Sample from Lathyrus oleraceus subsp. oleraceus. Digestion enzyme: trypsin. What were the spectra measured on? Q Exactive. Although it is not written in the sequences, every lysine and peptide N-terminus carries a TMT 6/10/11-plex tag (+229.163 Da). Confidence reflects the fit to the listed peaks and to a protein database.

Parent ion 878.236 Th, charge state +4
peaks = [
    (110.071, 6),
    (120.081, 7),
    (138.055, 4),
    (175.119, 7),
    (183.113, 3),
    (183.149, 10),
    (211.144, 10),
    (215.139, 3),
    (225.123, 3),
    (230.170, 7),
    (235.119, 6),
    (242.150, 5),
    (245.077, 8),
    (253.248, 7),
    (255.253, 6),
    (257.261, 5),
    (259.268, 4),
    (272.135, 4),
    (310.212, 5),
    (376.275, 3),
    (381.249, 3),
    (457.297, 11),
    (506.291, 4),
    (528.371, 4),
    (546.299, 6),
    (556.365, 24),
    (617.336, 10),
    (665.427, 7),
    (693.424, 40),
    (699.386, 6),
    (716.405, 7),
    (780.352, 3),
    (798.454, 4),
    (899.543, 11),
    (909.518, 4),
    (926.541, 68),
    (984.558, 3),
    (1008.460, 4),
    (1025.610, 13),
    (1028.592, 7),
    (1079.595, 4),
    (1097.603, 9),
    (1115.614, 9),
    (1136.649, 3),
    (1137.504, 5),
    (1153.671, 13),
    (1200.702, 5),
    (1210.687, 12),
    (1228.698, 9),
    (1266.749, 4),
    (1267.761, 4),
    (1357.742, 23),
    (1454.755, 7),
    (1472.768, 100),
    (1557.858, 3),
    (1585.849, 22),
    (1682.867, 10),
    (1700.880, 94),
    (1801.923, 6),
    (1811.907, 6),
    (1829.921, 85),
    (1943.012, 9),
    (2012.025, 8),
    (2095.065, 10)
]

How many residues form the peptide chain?
A total of 31 residues.

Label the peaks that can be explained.
1472.768 -> b12+; 1700.880 -> b14+; 1829.921 -> b15+; 926.541 -> y9+; 693.424 -> b5+; 556.365 -> b4+; 1357.742 -> b11+; 1585.849 -> b13+; 1153.671 -> y11+; 1025.610 -> y10+; 1210.687 -> b10-H2O+; 457.297 -> b3+; 617.336 -> y6+; 211.144 -> int. PL; 1682.867 -> b14-H2O+; 183.149 -> int. PL-CO; 1097.603 -> b9-H2O+; 1228.698 -> b10+; 1115.614 -> b9+; 1943.012 -> b16+; 2012.025 -> b17-H2O+; 245.077 -> int. ED; 716.405 -> y7+; 1028.592 -> b8+; 665.427 -> a5+; 175.119 -> y1+; 230.170 -> intact tag; 1454.755 -> b12-H2O+; 546.299 -> y5+; 1801.923 -> a15+; 1811.907 -> b15-H2O+; 110.071 -> immonium H; 235.119 -> int. HP; 310.212 -> int. VPL; 1200.702 -> a10+; 242.150 -> int. LQ; 909.518 -> b7-H2O+; 528.371 -> a4+; 272.135 -> y2-NH3+; 1267.761 -> y12+ M+1; 1266.749 -> y12+; 381.249 -> int. PLVA; 1557.858 -> a13+; 215.139 -> int. TL; 1136.649 -> y11-NH3+

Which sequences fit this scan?
GGLVHPHTSIEDLDELSTLLQVPLVAGTVNR (99%)

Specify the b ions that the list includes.
b3, b4, b5, b8, b9, b10, b11, b12, b13, b14, b15 and b16.

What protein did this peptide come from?
Eukaryotic translation initiation factor 6 (EIF6, A0A9D5BJV4, Pisum sativum), residues 158 to 188.

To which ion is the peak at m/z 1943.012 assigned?
The signal at m/z 1943.012 corresponds to b16+, namely the first 16 residues (GGLVHPHTSIEDLDEL), charge 1+.

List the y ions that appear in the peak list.
y1, y5, y6, y7, y9, y10, y11 and y12.